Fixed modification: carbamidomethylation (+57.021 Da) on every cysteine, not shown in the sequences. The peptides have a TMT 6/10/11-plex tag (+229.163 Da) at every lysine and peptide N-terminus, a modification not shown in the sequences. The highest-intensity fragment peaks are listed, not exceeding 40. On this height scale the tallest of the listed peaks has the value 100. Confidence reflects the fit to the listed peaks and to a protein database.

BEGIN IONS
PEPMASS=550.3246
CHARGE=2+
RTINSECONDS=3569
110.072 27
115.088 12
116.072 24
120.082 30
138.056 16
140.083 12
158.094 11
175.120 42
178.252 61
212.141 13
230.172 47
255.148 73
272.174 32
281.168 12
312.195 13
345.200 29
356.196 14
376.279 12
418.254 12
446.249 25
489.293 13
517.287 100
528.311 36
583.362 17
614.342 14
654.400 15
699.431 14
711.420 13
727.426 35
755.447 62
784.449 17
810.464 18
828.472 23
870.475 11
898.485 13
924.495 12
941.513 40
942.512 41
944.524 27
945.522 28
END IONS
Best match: DTAPLTPR (prob. 99%)
Modified residues: only the fixed ones
Elemental formula: C45[13C]4H83N12[15N]O15
Theoretical neutral mass: 1098.6236 Da
Error: +10.0 ppm
Intensity explained: 57%
Backbone bonds with an ion: 7 of 7
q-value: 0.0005
Order not shown by the fragments: none
Fragment matches:
- 158.094: y1-NH3+
- 175.120: y1+
- 230.172: intact tag
- 255.148: y2-NH3+
- 272.174: y2+
- 312.195: internal-PLT
- 345.200: b1+
- 356.196: y3-NH3+
- 418.254: a2+
- 446.249: b2+
- 489.293: a3+
- 517.287: b3+
- 583.362: y5+
- 614.342: b4+
- 654.400: y6+
- 699.431: a5+
- 727.426: b5+
- 755.447: y7+
- 810.464: b6-H2O+
- 828.472: b6+

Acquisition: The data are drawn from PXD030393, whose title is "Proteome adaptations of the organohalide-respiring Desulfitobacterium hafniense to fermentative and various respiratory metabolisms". Source species: Desulfitobacterium hafniense DCB-2. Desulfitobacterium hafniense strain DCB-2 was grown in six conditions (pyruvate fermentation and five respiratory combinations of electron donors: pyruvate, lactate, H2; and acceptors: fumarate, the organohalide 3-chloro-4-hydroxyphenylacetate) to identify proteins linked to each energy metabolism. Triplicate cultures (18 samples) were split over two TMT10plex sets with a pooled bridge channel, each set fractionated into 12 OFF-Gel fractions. Sample details: strain: DCB-2; material: cells; extract: OFF-Gel peptide fraction; fraction: 08. Protein cleavage by trypsin. Measured on Orbitrap Fusion Lumos (HCD).